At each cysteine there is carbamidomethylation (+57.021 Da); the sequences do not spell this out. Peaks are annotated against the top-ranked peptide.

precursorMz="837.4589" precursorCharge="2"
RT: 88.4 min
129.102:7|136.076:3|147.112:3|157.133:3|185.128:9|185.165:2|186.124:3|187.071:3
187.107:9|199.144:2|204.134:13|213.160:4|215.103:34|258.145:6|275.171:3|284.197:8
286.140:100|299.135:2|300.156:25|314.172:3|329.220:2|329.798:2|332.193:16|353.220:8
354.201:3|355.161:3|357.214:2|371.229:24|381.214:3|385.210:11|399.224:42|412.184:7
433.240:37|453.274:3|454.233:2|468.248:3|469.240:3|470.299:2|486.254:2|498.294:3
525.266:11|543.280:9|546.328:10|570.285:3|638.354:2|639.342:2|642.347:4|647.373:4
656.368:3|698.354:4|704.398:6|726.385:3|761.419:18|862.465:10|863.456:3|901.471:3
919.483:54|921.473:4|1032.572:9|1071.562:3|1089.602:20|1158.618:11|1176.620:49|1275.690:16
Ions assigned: 147.112 y(1); 204.134 y(2); 275.171 y(3); 332.193 y(4); 433.240 y(5); 546.328 y(6); 647.373 y(7); 704.398 y(8); 761.419 y(9); 381.214 y(9)²⁺; 862.465 y(10); 919.483 y(11); 1032.572 y(12); 1089.602 y(13); 1176.620 y(14); 1275.690 y(15); 638.354 y(15)²⁺; 215.103 b(2); 286.140 b(3); 399.224 b(4); 498.294 b(5); 642.347 b(7); 129.102 y(1)-H2O; 186.124 y(2)-H2O; 901.471 y(11)-H2O; 1158.618 y(14)-H2O; 187.107 a(2); 258.145 a(3); 371.229 a(4); 470.299 a(5); 157.133 int(AL-CO); 185.128 int(AL); 185.165 int(LV-CO); 187.071 int(DA); 213.160 int(LV); 284.197 int(ALV); 300.156 int(DAL); 357.214 int(LVSG)
Sequence: VDALVSGIGTGGTITGAGK
Probability: 99%
Other contenders: none
PTMs: none; Error: +2.2 ppm; Matched intensity: 85%; Measured neutral mass: 1672.903 Da; Order not fixed by the main ion series: V1-D2

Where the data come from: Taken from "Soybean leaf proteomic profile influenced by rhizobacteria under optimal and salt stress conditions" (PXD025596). The material is from Glycine max. The sample was digested using trypsin. MS/MS acquired on Q Exactive HF.